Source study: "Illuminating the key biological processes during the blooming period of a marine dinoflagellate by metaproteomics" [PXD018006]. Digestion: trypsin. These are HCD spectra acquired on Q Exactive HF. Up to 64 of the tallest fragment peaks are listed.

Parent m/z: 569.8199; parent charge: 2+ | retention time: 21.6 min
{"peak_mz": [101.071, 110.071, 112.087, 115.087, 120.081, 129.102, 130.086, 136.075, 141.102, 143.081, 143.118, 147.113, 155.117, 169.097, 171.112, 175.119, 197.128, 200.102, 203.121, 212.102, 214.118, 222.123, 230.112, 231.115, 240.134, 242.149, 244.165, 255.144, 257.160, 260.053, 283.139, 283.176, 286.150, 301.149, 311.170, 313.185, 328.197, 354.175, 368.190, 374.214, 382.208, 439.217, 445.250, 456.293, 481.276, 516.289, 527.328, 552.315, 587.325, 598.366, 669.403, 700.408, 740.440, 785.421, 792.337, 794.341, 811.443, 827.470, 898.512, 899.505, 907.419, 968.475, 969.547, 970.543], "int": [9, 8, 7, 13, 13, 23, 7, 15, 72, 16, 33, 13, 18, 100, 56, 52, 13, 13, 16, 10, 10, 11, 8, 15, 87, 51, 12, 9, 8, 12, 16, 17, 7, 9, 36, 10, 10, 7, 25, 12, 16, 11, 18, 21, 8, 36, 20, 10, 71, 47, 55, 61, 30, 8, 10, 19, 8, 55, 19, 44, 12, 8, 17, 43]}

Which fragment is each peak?
175.119 -> y1, 374.214 -> y4, 445.250 -> y5, 516.289 -> y6, 587.325 -> y7, 899.505 -> y11, 970.543 -> y12, 169.097 -> b2, 240.134 -> b3, 311.170 -> b4, 382.208 -> b5, 552.315 -> b7, 286.150 -> y3-NH3, 811.443 -> y10-NH3, 222.123 -> b3-H2O, 141.102 -> a2, 283.176 -> a4, 115.087 -> int. AA-CO, 143.081 -> int. AA, 143.118 -> int. AV-CO, 171.112 -> int. AV, 200.102 -> int. AAG, 214.118 -> int. AAA, 242.149 -> int. AAV, 313.185 -> int. AAAV, 112.087 -> immonium R-NH3

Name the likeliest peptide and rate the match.
PAAAAAVAAAAAGR (99%)

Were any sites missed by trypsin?
No, none.

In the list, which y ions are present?
y1, y4, y5, y6, y7, y11 and y12.